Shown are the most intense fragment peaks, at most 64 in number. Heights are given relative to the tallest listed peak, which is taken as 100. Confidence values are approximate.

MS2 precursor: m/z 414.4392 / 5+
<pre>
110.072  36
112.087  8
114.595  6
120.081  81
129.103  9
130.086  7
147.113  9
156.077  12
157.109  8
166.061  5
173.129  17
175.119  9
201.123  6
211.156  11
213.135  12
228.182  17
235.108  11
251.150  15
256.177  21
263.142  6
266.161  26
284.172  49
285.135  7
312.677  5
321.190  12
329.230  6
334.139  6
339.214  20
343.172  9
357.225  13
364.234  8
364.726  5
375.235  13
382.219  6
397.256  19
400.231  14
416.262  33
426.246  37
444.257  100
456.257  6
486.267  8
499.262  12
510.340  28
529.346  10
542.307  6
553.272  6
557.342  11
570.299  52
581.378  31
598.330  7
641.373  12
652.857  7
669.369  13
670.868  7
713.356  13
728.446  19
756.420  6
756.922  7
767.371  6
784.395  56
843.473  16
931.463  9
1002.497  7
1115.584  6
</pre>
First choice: RVTSIADRLNVDFALIHK 99%
Modified residues: none | Elemental formula: C92H154N28O26 | Mass error: +0.3 ppm | Matched intensity: 68% | Protein: Ribose-phosphate pyrophosphokinase 1 (PRPS1, P60891) | Protein positions: 177-194 | Taxon: Homo sapiens | Residues whose order the peaks leave open: R1-V2, A6-V11
Ion assignments:
y1	147.113
y2	284.172
y3	397.256
y4	510.340
y5	581.378
y6	728.446
y6++	364.726
y7	843.473
y13++	756.420
y14+++	542.307
b2	256.177
b3	357.225
b4	444.257
b5	557.342
b12++	670.868
y1-H2O	129.103
y1-NH3	130.086
y2-H2O	266.161
b2-NH3++	120.081
b3-H2O	339.214
b4-H2O	426.246
a2	228.182
a3	329.230
a4	416.262
a5	529.346
int(VT-CO)	173.129
int(VT)	201.123
int(IH)	251.150
int(DFA)	334.139
int(ADR)	343.172
int(LIH)	364.234
int(IADR)	456.257
int(DRLN)	499.262
immonium H	110.072
immonium R-NH3	112.087
y13++ isotope	756.922

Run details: Species sampled: Homo sapiens. Sample conditions: strain: HEK293; material: cells; extract: total proteome; method: SILAC labelling; fraction: 12. The peptides result from digestion with trypsin. These are HCD spectra.